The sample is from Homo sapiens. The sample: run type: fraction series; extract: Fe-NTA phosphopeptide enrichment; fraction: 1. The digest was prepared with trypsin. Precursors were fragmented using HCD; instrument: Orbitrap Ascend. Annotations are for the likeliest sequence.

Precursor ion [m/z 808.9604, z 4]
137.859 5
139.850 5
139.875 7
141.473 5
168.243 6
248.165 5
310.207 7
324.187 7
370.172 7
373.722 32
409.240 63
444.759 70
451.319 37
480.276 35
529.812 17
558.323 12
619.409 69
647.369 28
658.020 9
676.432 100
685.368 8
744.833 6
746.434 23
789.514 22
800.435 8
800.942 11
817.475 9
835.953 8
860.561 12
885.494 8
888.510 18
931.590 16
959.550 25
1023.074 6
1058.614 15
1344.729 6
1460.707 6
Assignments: 451.319 -> y1+ +K[TMTpro], 619.409 -> y3+ +PA, 310.207 -> y3++, 676.432 -> y4+ +G, 789.514 -> y5+ +I, 860.561 -> y6+ +A, 931.590 -> y7+ +A, 647.369 -> b4+, 746.434 -> b5+ +V, 817.475 -> b6+ +A, 888.510 -> b7+ +A, 959.550 -> b8+ +A, 1058.614 -> b9+ +V, 1344.729 -> b13+, 558.323 -> b3-H2O+
First choice: [TMTpro]-AAEAVAAAVGTGATTAAVMAAAGIAAIGPAK[TMTpro] (confidence 90%)
Mods: a TMTpro tag on the N-terminus and a TMTpro tag on K31 | Chemical formula: C129[13C]14H244N34[15N]4O43S | Bonds covered: 13 of 30 | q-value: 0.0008 | Source protein: Microtubule-associated protein 1B (MAP1B, P46821) | Location: 791-821 | Species: Homo sapiens | Neutral mass: 3231.812 Da